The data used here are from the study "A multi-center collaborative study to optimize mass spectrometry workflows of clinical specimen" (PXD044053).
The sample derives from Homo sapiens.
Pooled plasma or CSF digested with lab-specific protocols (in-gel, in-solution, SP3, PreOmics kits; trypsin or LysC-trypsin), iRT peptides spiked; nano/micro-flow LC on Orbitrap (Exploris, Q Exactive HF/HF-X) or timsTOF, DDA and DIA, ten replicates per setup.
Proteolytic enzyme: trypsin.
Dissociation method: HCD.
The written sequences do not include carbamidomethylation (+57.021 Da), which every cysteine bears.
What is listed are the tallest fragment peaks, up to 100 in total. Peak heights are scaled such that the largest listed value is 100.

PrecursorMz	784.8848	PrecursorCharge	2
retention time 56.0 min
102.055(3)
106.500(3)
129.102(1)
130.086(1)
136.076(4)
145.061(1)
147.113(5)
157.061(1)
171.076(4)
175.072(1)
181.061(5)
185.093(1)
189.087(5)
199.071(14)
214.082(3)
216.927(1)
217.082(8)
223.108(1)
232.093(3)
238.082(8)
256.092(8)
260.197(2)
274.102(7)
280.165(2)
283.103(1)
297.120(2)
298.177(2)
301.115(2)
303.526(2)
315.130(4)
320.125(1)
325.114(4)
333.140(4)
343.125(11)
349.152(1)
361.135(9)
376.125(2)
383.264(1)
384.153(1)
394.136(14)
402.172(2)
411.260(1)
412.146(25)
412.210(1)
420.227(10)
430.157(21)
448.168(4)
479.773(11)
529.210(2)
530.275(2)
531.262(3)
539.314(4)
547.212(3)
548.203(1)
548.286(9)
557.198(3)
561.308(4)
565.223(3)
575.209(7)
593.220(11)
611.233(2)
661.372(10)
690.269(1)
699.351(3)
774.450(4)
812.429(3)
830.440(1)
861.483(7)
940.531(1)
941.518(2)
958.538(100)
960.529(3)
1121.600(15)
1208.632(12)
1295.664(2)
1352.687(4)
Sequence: [Acetyl]-SSGSSYPSLLQCLK
Estimated confidence: 85%
Share of listed intensity explained: 75%
Bond coverage: 12 of 13
Protein's organism: Sus scrofa
Ions assigned: 102.055 (a1) | 129.102 (y1-18) | 130.086 (y1-17) | 136.076 (immonium Y) | 145.061 (int(SG)) | 147.113 (y1) | 157.061 (int(SS-18)) | 175.072 (int(SS)) | 185.093 (int(PS)) | 189.087 (a2) | 199.071 (b2-18) | 214.082 (int(SGS-18)) | 217.082 (b2) | 232.093 (int(SGS)) | 256.092 (b3-18) | 260.197 (y2) | 274.102 (b3) | 280.165 (int(PSL-18)) | 298.177 (int(PSL)) | 333.140 (a4) | 343.125 (b4-18) | 361.135 (b4) | 411.260 (int(PSLL)) | 420.227 (y3) | 430.157 (b5-18) | 448.168 (b5) | 479.773 (y8^2) | 530.275 (y4-18) | 531.262 (y4-17) | 539.314 (int(PSLLQ)) | 548.286 (y4) | 561.308 (y9^2) | 593.220 (b6-18) | 611.233 (b6) | 661.372 (y5) | 690.269 (b7-18) | 699.351 (int(PSLLQC)) | 774.450 (y6) | 861.483 (y7) | 940.531 (y8-18) | 941.518 (y8-17) | 958.538 (y8) | 1121.600 (y9) | 1208.632 (y10) | 1295.664 (y11) | 1352.687 (y12)